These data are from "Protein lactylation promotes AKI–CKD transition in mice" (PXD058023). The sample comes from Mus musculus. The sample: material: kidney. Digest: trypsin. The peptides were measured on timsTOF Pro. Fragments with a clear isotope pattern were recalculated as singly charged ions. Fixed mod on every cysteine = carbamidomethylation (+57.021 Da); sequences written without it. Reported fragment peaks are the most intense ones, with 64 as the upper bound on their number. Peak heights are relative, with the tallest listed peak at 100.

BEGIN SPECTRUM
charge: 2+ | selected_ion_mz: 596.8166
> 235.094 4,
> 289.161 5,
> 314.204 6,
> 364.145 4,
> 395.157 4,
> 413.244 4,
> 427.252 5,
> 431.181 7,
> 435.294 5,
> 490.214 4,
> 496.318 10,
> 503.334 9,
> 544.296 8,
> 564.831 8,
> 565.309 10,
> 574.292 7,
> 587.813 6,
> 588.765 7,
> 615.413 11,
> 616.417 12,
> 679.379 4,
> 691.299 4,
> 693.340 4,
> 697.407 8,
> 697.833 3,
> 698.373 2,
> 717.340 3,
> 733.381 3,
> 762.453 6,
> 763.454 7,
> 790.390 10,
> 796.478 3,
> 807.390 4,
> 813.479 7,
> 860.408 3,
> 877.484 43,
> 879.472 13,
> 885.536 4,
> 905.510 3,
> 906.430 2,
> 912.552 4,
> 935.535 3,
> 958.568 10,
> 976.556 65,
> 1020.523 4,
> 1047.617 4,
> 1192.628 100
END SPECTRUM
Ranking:
#1 SEVDM(+15.99)LK(+86.04)IR, 0.90
Modifications: oxidation on M5 and hydroxyisobutyrylation on K7; Elemental formula: C50H89N13O18S; Theoretical neutral mass: 1191.6169 Da; Intensity explained: 55%; Bond coverage: 5 of 8; Protein: Annexin A2 (Anxa2, P07356); Species: Mus musculus
Interpreted peaks: y4+ = 615.413, y5+ = 762.453, y6+ = 877.484, y7+ = 976.556, b4+ = 431.181, b6+ = 691.299, y7-CH4SO+ = 912.552, y8-H2O++ = 544.296, p-H2O++ = 587.813, p+ = 1192.628